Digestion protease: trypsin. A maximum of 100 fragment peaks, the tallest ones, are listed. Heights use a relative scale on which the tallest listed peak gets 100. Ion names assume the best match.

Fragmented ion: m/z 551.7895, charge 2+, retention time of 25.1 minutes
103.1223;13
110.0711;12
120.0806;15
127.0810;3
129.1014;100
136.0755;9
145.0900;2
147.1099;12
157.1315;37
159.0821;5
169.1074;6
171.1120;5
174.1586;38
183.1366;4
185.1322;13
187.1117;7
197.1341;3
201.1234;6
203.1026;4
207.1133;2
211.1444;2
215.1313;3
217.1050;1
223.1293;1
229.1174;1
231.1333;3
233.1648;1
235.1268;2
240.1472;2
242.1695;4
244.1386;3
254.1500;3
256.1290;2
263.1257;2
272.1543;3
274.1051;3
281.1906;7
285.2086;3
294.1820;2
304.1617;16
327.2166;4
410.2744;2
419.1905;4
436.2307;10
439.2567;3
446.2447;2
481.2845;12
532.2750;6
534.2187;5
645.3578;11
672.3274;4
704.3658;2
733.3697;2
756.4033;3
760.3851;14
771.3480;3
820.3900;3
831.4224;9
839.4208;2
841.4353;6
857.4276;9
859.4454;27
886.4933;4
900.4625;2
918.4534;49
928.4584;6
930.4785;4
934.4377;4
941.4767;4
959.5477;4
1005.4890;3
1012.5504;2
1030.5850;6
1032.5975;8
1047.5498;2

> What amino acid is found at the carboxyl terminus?
Residue: arginine (R).

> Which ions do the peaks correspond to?
y2+ +ER 304.1617
y3+ +D 419.1905
y4+ +I 532.2750
y5+ +L 645.3578
y6+ +D 760.3851
y7+ +A 831.4224
y8+ +S 918.4534
b9+ 928.4584
b3-H2O+ 254.1500
a2+ 157.1315
internal SAD 274.1051

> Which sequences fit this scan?
AISADLIDER (99%)

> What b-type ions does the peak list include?
b9.

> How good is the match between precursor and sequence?
The theoretical value, m/z 551.7906, yields a relative error of -2.0 ppm.